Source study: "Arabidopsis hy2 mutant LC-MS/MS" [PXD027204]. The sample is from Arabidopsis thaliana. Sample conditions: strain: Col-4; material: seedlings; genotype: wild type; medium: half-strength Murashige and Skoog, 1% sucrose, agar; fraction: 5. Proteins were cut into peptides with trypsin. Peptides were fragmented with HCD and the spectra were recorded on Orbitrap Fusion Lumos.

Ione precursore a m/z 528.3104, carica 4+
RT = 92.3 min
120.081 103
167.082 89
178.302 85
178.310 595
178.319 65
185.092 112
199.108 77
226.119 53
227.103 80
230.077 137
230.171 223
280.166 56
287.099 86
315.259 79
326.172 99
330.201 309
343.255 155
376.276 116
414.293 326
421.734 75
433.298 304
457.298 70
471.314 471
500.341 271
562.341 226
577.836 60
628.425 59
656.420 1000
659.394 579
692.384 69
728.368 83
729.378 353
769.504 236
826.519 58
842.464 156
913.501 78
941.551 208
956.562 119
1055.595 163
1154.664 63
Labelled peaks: 376.276 y1; 433.298 y2; 562.341 y3; 659.394 y4; 330.201 y4²⁺; 956.562 y7; 343.255 b1; 414.293 b2; 656.420 b4; 769.504 b5; 826.519 b6; 941.551 b7; 1055.595 b8; 1154.664 b9; 315.259 a1; 628.425 a4; 167.082 PS-H2O internal; 185.092 PS internal; 199.108 PE-CO internal; 227.103 PE internal; 230.077 DN internal; 287.099 GDN internal; 230.171 intact tag
Candidate: [TMT6plex]-LAIELGDNVPSLPEGK[TMT6plex]
Estimated confidence: near certain
Could also be: -
Formula: C89[13C]8H162N20[15N]2O29 | Monoisotopic mass: 2109.2087 Da | Error: +1.8 ppm | Share of listed intensity explained: 64% | Bond coverage: 12 of 15 | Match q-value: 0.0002